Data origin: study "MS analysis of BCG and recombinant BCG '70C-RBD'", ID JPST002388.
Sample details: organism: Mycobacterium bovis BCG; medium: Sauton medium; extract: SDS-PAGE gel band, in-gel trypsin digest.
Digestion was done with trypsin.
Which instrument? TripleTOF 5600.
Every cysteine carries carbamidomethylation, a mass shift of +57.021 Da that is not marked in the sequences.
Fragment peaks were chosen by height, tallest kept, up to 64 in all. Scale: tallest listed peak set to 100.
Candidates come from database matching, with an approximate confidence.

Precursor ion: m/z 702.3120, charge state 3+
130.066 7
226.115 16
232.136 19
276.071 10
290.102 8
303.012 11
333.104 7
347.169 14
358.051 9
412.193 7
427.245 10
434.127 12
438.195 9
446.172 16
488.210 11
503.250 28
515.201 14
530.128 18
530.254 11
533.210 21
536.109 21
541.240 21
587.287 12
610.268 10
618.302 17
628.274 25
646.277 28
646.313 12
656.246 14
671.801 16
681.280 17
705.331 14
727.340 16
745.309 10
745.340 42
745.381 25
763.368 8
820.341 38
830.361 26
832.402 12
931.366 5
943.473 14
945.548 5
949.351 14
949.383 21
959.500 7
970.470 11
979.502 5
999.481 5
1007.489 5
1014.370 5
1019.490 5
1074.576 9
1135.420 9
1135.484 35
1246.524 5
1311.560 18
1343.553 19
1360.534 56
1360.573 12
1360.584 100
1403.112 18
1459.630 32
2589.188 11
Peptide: SACDVLVPQWEDSDGVDGR
Confidence: 99%
Modifications: only the fixed ones
Elemental formula: C87H133N25O34S
Calculated mass: 2103.9167 Da
Precursor mass error: -1.2 ppm
Intensity explained: 34%
Order not shown by the fragments: S1-D4, P8-Q9, D12-D14, G15-V16, D17-R19
Fragment annotation: 347.169 -> y3 | 434.127 -> b4 | 446.172 -> internal ACDV | 503.250 -> y5 | 515.201 -> b5-H2O | 533.210 -> b5 | 541.240 -> internal PQWE | 628.274 -> b6-H2O | 646.277 -> b6 | 727.340 -> b7-H2O | 820.341 -> y8 | 931.366 -> y9-H2O | 949.383 -> y9 | 970.470 -> b9 | 1135.484 -> y10 | 1343.553 -> y12-NH3 | 1360.573 -> y12 | 1459.630 -> y13